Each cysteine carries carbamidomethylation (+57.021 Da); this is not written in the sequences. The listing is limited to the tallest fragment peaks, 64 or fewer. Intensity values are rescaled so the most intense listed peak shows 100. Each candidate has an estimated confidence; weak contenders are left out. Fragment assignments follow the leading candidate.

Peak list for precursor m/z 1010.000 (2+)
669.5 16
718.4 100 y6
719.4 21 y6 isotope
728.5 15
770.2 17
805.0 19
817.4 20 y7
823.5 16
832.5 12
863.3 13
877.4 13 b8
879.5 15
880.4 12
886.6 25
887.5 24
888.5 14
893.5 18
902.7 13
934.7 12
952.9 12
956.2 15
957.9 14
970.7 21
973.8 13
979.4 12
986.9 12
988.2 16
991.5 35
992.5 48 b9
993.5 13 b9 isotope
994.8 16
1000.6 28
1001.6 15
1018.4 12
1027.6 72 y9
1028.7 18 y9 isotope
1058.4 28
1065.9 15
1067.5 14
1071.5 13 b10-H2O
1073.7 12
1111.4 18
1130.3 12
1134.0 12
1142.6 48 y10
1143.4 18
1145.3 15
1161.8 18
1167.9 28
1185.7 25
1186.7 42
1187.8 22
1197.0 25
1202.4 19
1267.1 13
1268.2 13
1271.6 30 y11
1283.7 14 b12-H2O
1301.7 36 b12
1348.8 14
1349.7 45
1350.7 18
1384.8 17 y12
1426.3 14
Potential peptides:
- LFSASELEDPLVGEDLER: strong, 90%
Modified residues: none; Elemental formula: C88H139N21O33; Explained intensity: 34%; Bonds covered: 6 of 17

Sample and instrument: Sampled organism(s): Equus caballus. The study characterizes oxytocinase (LNPEP) and oxytocin (OXT) in mares across reproductive states and tissues. For LC-MS/MS, SDS-PAGE gel bands at the expected molecular weights of LNPEP (about 115-150 kDa) and OXT (about 10-17 kDa) were excised from equine tissue extracts to confirm protein identity. Proteolysis: trypsin. The experiment used Orbitrap Fusion as its mass spectrometer. Fragment tolerance: 0.5 m/z.